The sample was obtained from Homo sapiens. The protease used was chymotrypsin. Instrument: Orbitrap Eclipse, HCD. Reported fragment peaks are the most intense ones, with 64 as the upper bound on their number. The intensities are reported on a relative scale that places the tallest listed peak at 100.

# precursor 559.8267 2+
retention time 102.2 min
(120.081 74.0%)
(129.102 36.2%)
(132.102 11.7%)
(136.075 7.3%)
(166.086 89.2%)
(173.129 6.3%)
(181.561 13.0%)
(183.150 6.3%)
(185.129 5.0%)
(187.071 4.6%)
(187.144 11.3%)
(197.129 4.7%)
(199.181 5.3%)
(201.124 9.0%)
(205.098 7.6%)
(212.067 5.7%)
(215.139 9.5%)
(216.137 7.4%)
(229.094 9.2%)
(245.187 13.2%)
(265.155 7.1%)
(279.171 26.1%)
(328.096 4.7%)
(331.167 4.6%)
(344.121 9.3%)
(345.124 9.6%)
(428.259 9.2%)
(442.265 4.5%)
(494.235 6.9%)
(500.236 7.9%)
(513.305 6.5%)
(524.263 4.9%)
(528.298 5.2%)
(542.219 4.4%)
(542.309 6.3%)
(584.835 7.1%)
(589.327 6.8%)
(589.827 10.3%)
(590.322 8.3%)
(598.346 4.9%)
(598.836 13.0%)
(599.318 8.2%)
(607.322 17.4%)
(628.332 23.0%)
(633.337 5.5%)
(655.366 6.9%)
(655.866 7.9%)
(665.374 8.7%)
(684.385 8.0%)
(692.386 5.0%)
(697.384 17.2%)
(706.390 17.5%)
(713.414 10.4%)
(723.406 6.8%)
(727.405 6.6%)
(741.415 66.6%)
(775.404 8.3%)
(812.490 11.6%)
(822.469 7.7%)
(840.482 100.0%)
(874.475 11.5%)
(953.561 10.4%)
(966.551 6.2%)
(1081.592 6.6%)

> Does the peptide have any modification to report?
None.

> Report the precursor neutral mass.
1117.639 Da, i.e. (m/z − 1.00728) × 2.

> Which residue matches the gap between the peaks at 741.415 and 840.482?
That is a gap of 99.067, so it matches valine (V) (residue mass 99.068).

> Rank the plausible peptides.
KLEAADLVIF (99%)

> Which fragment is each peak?
120.081 Imm-F, 166.086 y1, 187.071 internal AD, 279.171 y2, 442.265 b4, 513.305 b5, 628.332 b6, 723.406 b7-H2O, 741.415 b7, 812.490 a8, 822.469 b8-H2O, 840.482 b8, 953.561 b9